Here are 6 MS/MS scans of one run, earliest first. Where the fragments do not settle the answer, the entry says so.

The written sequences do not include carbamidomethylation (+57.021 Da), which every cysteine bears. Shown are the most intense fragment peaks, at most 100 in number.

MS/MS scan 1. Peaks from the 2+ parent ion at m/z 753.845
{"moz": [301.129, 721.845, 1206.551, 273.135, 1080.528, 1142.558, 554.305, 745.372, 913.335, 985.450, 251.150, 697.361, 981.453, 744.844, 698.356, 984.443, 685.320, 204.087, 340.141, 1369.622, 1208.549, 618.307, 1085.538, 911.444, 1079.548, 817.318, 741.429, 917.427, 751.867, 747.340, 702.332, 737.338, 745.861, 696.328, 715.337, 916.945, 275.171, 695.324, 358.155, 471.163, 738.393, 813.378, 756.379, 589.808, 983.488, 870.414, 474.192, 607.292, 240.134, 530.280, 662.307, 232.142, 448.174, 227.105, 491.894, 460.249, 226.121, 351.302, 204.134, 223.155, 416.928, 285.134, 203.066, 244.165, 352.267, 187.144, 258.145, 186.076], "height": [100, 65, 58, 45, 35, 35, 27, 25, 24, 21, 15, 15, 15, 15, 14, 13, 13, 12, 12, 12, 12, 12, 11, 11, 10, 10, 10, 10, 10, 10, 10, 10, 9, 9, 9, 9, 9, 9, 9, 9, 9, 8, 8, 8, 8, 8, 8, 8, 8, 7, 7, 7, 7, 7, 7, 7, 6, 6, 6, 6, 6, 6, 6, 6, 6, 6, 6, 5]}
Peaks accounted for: y2 (204.134) | y3-NH3 (258.145) | a2 (273.135) | y3 (275.171) | b2 (301.129) | b3-H2O (340.141) | b3 (358.155) | y5 (460.249) | y6 (607.292) | y13²⁺ (685.320) | precursor-CH4SO²⁺ (721.845) | precursor-H2O²⁺ (744.844) | b7 (813.378) | y11-CH4SO (1085.538) | y12-CH4SO (1142.558) | y12 (1206.551) | y13 (1369.622)
Proposed peptide: HYGP[Oxidation]GWVSM[Oxidation]ANAGK
Reliability: weak
Alternative assignments: HYGPGW[Oxidation]VSM[Oxidation]ANAGK (very weak)
Positional isomers that this scan does not fully resolve.

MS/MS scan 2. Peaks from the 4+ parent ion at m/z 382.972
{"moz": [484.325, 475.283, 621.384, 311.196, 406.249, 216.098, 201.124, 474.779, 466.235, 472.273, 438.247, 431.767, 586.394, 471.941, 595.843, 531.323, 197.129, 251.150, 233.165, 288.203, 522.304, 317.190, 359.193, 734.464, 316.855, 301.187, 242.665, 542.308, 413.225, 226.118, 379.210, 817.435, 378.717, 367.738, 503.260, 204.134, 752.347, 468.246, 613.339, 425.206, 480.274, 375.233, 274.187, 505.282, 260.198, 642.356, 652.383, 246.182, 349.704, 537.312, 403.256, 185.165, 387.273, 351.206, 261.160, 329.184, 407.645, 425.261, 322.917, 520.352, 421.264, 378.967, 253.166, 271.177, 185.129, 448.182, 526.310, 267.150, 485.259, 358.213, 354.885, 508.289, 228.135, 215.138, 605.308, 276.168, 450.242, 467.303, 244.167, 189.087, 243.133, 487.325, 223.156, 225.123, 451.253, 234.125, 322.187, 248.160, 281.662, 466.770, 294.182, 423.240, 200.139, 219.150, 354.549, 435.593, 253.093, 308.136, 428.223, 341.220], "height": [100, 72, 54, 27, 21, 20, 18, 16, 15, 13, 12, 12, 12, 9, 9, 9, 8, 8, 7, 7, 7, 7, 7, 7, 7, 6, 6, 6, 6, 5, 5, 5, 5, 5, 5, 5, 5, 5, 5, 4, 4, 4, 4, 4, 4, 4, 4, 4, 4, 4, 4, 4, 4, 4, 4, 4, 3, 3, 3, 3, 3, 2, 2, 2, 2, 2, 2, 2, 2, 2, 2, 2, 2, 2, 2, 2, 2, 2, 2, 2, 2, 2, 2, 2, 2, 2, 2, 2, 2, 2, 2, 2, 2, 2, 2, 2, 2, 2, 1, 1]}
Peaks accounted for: b2 (226.118) | y8³⁺ (316.855) | y3 (317.190) | y6²⁺ (349.704) | y9³⁺ (354.549) | y9³⁺ isotope (354.885) | precursor-NH3⁴⁺ (378.717) | precursor-NH3⁴⁺ isotope (378.967) | y7²⁺ (406.249) | y4-NH3 (428.223) | b4 (468.246) | y8²⁺ (474.779) | y9²⁺ (531.323) | y5 (542.308) | y10²⁺ (595.843) | y11²⁺ (652.383)
Proposed peptide: PQLELHLRPQAAR
Reliability: very strong
Alternative assignments: none in contention
Calculated monoisotopic mass: 1527.8634 Da; Cleavages seen: 8 of 12; Source protein: Growth/differentiation factor 15 (GDF15, Q99988)

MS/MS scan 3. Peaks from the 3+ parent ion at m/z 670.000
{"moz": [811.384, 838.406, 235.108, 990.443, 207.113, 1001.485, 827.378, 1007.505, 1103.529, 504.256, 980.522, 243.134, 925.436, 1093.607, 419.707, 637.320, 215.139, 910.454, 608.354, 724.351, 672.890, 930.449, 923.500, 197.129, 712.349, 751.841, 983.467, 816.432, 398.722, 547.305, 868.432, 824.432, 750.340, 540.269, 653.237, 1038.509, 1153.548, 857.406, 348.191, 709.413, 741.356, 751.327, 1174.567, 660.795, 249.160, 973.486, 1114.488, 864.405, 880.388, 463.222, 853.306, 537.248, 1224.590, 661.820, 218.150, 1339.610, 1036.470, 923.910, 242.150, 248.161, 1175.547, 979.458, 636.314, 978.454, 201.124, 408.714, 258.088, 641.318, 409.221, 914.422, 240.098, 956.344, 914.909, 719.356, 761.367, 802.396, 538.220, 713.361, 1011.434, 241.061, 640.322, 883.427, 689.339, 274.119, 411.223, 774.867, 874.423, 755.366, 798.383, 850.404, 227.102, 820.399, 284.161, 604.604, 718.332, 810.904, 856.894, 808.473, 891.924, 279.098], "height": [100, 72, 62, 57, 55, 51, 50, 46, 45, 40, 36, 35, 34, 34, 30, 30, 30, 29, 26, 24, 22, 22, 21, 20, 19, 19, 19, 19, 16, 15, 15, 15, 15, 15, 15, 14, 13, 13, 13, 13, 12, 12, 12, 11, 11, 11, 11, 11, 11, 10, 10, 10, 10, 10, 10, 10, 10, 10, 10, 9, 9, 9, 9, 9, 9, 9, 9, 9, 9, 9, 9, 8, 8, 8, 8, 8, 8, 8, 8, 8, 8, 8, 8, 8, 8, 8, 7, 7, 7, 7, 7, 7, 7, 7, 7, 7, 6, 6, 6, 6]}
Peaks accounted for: y2 (248.161) | internal-PVS (284.161) | y3 (411.223) | y9²⁺ (504.256) | y4 (540.269) | y5 (637.320) | y6 (724.351) | b6 (802.396) | y7 (811.384) | y8 (910.454) | b8 (930.449) | a9 (973.486) | b9-H2O (983.467) | b9 (1001.485) | y9 (1007.505)
Proposed peptide: LW[Dioxidation]AHVYAGAPVSSPEYTK
Reliability: moderate
Alternative assignments: none in contention

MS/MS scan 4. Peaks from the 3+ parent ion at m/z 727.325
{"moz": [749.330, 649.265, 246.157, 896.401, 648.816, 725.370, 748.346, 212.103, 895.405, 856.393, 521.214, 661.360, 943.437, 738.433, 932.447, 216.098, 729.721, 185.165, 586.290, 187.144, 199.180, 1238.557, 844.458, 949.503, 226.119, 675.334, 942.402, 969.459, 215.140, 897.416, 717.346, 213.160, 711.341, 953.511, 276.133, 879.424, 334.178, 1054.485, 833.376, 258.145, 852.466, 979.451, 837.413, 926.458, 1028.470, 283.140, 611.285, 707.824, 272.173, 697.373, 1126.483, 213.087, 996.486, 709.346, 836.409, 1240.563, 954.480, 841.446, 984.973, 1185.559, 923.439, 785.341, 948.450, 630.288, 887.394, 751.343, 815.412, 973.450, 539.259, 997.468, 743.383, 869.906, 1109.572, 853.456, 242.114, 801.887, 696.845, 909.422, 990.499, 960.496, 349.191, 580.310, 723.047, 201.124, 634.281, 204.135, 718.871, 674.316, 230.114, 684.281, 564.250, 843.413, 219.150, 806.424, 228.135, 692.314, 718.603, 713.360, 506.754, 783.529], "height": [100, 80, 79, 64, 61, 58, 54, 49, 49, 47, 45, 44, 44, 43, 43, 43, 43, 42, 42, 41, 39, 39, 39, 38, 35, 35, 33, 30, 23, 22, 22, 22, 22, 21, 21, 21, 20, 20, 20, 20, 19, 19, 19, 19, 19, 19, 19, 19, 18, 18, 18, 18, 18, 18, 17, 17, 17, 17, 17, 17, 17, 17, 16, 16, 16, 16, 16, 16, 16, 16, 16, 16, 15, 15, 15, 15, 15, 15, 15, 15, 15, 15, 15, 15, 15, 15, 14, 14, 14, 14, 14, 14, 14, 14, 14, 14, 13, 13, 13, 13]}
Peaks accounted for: y2 (246.157) | b3 (283.140) | y4 (521.214) | b12-NH3²⁺ (634.281) | y5 (649.265) | y6 (748.346) | y7 (895.405) | y7 isotope (896.401) | b8 (942.402) | b10 (1126.483)
Proposed peptide: GPQLFHM[Oxidation]DPSGTFVQCDAR selected as M+1
Reliability: weak
Alternative assignments: none in contention

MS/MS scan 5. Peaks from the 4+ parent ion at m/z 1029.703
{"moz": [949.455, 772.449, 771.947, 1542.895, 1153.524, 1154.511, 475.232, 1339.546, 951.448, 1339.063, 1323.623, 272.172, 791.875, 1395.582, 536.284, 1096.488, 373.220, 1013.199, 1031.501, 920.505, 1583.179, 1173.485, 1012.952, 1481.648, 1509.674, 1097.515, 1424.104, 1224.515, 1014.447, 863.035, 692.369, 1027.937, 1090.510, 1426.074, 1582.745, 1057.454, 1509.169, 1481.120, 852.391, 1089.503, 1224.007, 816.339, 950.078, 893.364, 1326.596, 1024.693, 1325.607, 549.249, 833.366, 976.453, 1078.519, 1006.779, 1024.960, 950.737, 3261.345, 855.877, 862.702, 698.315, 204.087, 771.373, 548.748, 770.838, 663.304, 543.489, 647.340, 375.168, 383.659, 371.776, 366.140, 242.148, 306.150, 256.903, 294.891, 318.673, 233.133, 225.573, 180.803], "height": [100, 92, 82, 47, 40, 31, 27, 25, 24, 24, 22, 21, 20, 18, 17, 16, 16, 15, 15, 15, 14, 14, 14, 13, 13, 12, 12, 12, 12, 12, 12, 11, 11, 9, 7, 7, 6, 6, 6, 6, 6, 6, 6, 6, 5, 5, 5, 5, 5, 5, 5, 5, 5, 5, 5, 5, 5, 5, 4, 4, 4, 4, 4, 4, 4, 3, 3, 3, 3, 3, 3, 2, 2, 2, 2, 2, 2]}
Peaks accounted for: internal-ALG (242.148) | y2 (272.172) | y3 (373.220) | internal-GLGM[Oxidation] (375.168) | y8²⁺ (475.232) | y4 (536.284) | y9²⁺ (548.748) | y9²⁺ isotope (549.249) | y6 (692.369) | b13²⁺ (791.875) | y7 (852.391) | y8 (949.455) | precursor-CH4SO⁴⁺ (1012.952) | precursor-CH4SO⁴⁺ isotope (1013.199) | precursor-NH3⁴⁺ (1024.693) | b18²⁺ (1057.454) | y9 (1096.488) | y10 (1153.524) | y12 (1323.623) | b23²⁺ (1339.063) | b24²⁺ (1395.582) | b25²⁺ (1424.104) | b27²⁺ (1509.169) | b27²⁺ isotope (1509.674) | b13 (1582.745) | b29 (3261.345)
Proposed peptide: CRPPVGCEELVREPGCGCCATCALGLGM[Oxidation]PCGVYTPR selected as M+3
Reliability: strong
Alternative assignments: none in contention
Calculated monoisotopic mass: 4111.7746 Da; Cleavages seen: 13 of 35; Source protein: Insulin-like growth factor-binding protein 4 (IGFBP4, P22692)

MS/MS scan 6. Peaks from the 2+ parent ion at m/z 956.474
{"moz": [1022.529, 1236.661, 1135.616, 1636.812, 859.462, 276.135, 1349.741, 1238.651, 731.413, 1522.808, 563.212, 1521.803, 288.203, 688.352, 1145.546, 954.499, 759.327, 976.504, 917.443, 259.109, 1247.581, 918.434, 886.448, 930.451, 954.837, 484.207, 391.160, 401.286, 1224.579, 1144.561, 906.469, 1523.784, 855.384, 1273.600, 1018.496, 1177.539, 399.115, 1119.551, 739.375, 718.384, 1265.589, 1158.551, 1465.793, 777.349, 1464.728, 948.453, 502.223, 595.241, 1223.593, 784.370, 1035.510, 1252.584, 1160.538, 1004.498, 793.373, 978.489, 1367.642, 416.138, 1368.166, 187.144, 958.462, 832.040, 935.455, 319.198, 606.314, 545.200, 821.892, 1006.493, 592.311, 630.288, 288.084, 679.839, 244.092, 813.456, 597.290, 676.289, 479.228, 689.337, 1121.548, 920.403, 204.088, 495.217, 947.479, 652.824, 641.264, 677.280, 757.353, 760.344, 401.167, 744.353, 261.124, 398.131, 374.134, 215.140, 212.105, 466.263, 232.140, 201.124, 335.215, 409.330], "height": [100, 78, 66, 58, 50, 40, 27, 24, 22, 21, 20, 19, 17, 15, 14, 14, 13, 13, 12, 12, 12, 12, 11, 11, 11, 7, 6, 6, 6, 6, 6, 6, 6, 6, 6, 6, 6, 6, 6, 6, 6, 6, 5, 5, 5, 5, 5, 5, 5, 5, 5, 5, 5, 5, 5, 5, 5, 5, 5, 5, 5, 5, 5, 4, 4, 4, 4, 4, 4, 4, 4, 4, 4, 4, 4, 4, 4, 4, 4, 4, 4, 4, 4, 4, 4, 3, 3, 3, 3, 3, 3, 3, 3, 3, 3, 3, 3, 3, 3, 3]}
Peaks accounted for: internal-LT-CO (187.144) | internal-LT (215.140) | internal-QD (244.092) | b2-NH3 (259.109) | b2 (276.135) | internal-DGD (288.084) | y2 (288.203) | b3-NH3 (374.134) | b3 (391.160) | internal-DGDL (401.167) | y3 (401.286) | b5-H2O (545.200) | b5 (563.212) | b6 (676.289) | y6 (731.413) | b7-H2O (759.327) | b7 (777.349) | y7 (859.462) | precursor-H2O²⁺ (947.479) | y8-H2O (1004.498) | y8 (1022.529) | y9 (1135.616) | y10 (1236.661) | y11 (1349.741) | y13 (1521.803) | y13 isotope (1522.808) | y14 (1636.812)
Proposed peptide: FQDGDLTLYQS[Formyl]NTILR
Reliability: weak
Alternative assignments: FQDGDLTLYQSNT[Formyl]ILR (very weak)
Positional isomers that this scan does not fully resolve.
Source protein: Glutathione S-transferase P (GSTP1, P09211)

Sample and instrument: The sample derives from Homo sapiens. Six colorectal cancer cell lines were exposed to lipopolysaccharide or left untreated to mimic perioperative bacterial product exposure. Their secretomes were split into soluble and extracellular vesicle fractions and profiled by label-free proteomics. Conditioned medium collected after 18 h ± LPS, concentrated, ultracentrifuged into EV pellet and soluble fraction; SDS-PAGE, lanes cut in 3 slices, in-gel trypsin digestion; nanoLC C18 60 min gradient, Q Exactive top-10 HCD DDA. Recorded for this sample: health: colorectal cancer. The protease used was trypsin. These are HCD spectra acquired on Q Exactive.